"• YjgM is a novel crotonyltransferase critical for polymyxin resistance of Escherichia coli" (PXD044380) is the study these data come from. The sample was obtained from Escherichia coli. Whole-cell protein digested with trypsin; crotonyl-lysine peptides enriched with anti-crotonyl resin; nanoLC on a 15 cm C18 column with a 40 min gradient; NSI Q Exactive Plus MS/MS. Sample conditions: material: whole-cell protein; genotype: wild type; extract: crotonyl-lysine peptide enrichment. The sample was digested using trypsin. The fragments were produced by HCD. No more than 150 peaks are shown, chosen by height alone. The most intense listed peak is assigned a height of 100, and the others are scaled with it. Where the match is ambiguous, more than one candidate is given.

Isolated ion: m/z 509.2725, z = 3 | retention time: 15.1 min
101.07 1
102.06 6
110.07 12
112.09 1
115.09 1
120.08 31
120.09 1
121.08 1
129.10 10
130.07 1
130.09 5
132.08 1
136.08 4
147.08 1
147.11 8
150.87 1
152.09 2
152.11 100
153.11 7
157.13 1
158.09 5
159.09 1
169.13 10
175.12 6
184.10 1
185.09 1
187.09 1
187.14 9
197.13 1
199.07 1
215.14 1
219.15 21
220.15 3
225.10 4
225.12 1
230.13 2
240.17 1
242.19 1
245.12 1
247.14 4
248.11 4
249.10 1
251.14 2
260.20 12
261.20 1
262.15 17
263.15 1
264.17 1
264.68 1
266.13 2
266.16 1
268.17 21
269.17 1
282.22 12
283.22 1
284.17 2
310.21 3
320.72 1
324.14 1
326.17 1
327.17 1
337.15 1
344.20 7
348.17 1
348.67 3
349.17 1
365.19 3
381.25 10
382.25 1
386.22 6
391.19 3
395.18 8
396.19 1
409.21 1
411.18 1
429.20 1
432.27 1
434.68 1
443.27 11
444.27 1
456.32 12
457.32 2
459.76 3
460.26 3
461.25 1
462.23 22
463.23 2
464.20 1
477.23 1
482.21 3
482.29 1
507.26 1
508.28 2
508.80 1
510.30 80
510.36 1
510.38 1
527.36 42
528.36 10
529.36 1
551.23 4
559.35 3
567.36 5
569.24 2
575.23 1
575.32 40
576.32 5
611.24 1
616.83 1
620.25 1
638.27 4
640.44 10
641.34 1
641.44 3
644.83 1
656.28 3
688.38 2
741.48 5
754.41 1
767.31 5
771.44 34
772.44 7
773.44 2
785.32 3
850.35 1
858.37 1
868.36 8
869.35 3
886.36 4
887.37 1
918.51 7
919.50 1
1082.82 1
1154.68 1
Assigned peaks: 102.06 (immonium E), 110.07 (immonium H), 129.10 (y1-H2O), 130.09 (y1-NH3), 147.11 (y1), 159.09 (immonium W), 230.13 (a2), 242.19 (y2-H2O), 260.20 (y2), 261.20 (y2 isotope), 320.72 (y5^2), 381.25 (int(IAK(+68.03))), 382.25 (int(IAK(+68.03)) isotope), 395.18 (b3), 396.19 (b3 isotope), 434.68 (b8-H2O^2), 456.32 (y3), 457.32 (y3 isotope), 464.20 (b4-H2O), 482.21 (b4), 527.36 (y4), 528.36 (y4 isotope), 529.36 (y4 2nd isotope), 551.23 (b5-H2O), 569.24 (b5), 638.27 (b6-H2O), 640.44 (y5), 656.28 (b6), 741.48 (y6), 767.31 (b7-H2O), 785.32 (b7), 858.37 (a8), 868.36 (b8-H2O), 886.36 (b8), 887.37 (b8 isotope)
Likeliest peptide: AWHSSSETIAK(+68.03)IK
P(correct): 0.99
Lower-ranked matches: none found
Modified residues: crotonylation on K11
Chemical formula: C69H108N18O21
Bond coverage: 10 of 12
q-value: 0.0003
Protein: Alkyl hydroperoxide reductase C (ahpC, P0AE10)
Protein positions: 81-93
Precursor neutral mass: 1524.796 Da
Order taken from the database: A1-H3